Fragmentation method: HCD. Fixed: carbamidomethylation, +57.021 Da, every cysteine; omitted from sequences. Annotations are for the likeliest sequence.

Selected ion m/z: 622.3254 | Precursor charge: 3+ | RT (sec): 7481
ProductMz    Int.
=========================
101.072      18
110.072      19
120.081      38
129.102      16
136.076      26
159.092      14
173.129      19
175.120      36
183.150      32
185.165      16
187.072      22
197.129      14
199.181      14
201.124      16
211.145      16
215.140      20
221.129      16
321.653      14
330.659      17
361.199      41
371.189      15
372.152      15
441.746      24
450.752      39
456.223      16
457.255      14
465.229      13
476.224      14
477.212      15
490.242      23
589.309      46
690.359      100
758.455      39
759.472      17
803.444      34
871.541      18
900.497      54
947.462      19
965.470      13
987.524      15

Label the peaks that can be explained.
y1 at 175.120, y2 at 361.199, y3 at 490.242, y4 at 589.309, y5 at 690.359, y6 at 803.444, y7 at 900.497, y7 2+ at 450.752, y8 at 987.524, b9 at 965.470, y7-H2O 2+ at 441.746, b4-H2O at 476.224, b4-NH3 at 477.212, b6-H2O 2+ at 330.659, b9-H2O at 947.462, a1 at 101.072, internal VT-CO at 173.129, internal PL-CO at 183.150, internal LT-H2O at 197.129, internal VT at 201.124, internal PL at 211.145, internal LT at 215.140, immonium H at 110.072, immonium W at 159.092

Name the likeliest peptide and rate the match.
QVEHPSVTSPLTVEWR
Probability: 0.99